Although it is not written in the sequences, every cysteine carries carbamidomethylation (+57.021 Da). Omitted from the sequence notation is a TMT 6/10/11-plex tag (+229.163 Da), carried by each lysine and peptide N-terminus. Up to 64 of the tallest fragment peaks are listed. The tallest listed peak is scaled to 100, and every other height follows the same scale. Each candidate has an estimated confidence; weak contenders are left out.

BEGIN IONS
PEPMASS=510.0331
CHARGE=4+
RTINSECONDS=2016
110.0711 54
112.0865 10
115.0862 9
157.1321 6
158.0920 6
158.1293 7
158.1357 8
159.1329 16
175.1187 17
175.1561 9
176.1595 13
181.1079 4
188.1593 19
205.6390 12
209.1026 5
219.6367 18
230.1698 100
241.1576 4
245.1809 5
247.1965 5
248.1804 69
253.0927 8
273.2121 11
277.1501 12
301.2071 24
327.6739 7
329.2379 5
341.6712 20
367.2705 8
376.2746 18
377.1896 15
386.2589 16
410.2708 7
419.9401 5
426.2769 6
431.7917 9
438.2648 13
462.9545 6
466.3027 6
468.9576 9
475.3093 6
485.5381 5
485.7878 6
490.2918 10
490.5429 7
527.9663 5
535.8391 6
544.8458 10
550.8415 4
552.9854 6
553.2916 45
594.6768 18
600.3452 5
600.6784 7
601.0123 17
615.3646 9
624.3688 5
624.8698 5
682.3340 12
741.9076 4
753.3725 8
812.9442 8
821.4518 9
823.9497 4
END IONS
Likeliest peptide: AHDEAVRS[Phospho]EKK
ID confidence: secure, 99%
Other possibilities: none found
PTMs: phosphorylation on S8; Intensity explained: 49%; Neutral mass: 2036.103 Da
Peaks accounted for:
376.27 → y1
367.27 → y2(2+)
245.18 → y2(3+)
431.79 → y3(2+)
301.21 → b1
438.26 → b2
219.64 → b2(2+)
553.29 → b3
277.15 → b3(2+)
682.33 → b4
341.67 → b4(2+)
753.37 → b5
377.19 → b5(2+)
466.30 → y4-H3PO4(2+)
273.21 → a1
410.27 → a2
485.54 → precursor-H3PO4(4+)
110.07 → imm. H
112.09 → imm. R-NH3
230.17 → intact tag
485.79 → precursor-H3PO4(4+) 13C

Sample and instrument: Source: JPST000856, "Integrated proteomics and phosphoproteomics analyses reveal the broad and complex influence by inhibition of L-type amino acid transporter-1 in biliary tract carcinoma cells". Derived from Homo sapiens. Sample details: strain: KKU-213; material: biliary tract cancer cells; extract: IMAC phosphopeptide enrichment. Peptides were generated by digestion with trypsin. The mass spectrometer was Q Exactive.